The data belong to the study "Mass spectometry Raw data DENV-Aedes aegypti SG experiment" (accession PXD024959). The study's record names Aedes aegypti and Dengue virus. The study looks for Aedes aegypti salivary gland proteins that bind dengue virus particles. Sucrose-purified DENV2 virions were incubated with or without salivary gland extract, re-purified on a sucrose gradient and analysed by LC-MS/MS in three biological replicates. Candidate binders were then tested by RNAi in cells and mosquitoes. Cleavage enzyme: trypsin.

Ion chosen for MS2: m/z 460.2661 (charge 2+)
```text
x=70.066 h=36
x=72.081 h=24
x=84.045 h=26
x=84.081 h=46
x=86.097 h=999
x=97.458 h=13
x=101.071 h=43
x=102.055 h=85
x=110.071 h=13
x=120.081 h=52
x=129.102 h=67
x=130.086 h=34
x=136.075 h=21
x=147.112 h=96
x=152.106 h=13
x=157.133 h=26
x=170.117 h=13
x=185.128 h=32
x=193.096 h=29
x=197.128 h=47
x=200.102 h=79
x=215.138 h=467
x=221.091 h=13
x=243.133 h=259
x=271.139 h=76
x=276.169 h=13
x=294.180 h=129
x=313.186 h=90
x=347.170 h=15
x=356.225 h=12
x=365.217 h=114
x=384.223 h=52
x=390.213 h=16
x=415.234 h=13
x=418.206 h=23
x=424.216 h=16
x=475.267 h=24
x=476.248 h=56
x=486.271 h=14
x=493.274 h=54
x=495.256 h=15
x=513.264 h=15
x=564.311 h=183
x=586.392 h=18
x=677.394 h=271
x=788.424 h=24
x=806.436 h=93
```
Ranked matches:
* LEIAQAFK, high, 99%
Chemical formula: C43H70N10O12 | Theoretical neutral mass: 918.5175 Da | Precursor error: +0.2 ppm | Intensity explained: 91% | Bond coverage: 7 of 7 | Species: Aedes aegypti | Order not shown by the fragments: none
Peak assignments: 86.10 immonium L/I, 215.14 a2, 677.39 y6, 243.13 b2, 564.31 y5, 294.18 y2, 365.22 y3, 147.11 y1, 806.44 y7, 313.19 int IAQ, 102.06 immonium E, 200.10 int AQ, 271.14 int AQA, 129.10 y1-H2O, 476.25 y4-NH3, 493.27 y4, 384.22 int IAQA, 120.08 immonium F, 84.08 immonium K-NH3, 101.07 immonium Q, 130.09 y1-NH3, 185.13 int IA, 157.13 int IA-CO, 84.05 immonium E-H2O, 788.42 y7-H2O, 475.27 y4-H2O, 418.21 int AQAF, 347.17 int QAF, 276.17 y2-H2O